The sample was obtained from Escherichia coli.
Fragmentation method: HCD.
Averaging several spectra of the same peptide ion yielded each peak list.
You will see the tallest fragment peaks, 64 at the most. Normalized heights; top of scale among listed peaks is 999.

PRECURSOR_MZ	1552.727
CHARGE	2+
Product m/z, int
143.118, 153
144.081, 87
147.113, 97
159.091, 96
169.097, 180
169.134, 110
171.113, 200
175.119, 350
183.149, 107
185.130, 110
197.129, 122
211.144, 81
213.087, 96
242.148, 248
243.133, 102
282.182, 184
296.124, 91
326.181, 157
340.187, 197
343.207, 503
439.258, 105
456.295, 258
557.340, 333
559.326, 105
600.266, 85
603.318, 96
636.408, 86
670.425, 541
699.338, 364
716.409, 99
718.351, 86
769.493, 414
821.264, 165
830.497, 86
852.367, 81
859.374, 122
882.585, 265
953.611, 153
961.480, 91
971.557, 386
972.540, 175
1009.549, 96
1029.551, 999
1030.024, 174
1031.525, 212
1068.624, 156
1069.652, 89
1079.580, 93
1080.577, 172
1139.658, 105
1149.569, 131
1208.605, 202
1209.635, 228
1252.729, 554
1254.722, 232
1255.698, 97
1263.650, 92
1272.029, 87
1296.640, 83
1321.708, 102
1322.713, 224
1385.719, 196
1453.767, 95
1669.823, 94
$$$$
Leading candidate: MEPELVC[Carbamidomethyl]DSDDLDALM[Oxidation]DADALVITLPAR
Probability: 98%
Alternative assignments: none found
Elemental formula: C130H214N32O49S3 | Share of listed intensity explained: 38% | Bonds covered: 14 of 27 | Protein: Protein YeeZ (yeeZ, P0AD12) | Residues: 52-79 | Protein's organism: Escherichia coli | Order not fixed by the main ion series: M1-L5, D8-M16, P26-A27
Matched peaks: y1 175.119, internal LPA 282.182, y3-NH3 326.181, internal PEL 340.187, y3 343.207, y4-NH3 439.258, y4 456.295, y5 557.340, b5 600.266, y6 670.425, b6 699.338, y7 769.493, b7 859.374, y8 882.585, y9 953.611, y10 1068.624, y11 1139.658, y12 1254.722